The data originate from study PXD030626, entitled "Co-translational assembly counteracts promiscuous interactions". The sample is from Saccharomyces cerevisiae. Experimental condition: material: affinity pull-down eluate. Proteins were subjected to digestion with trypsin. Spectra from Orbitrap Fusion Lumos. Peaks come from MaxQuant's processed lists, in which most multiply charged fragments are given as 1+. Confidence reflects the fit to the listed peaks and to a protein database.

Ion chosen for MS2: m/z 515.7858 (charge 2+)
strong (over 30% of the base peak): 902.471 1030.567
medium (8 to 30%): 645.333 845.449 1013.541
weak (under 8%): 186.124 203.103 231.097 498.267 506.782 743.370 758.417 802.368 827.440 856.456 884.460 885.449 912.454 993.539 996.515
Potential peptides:
1. KGSLENNIR | 99%
Elemental formula: C42H75N15O15 | Calculated monoisotopic mass: 1029.5567 Da | Source protein: Large ribosomal subunit protein uL16 (RPL10, P41805) | Position in protein: 203-211 | Order not shown by the fragments: E5-N7
Fragment assignments:
y5 645.333
y6 758.417
y7 845.449
y8 902.471
b2 186.124
b7 743.370
b8 856.456
y7-18 827.440
y8-18 884.460
y8-17 885.449
parent-18^2 506.782
parent 1030.567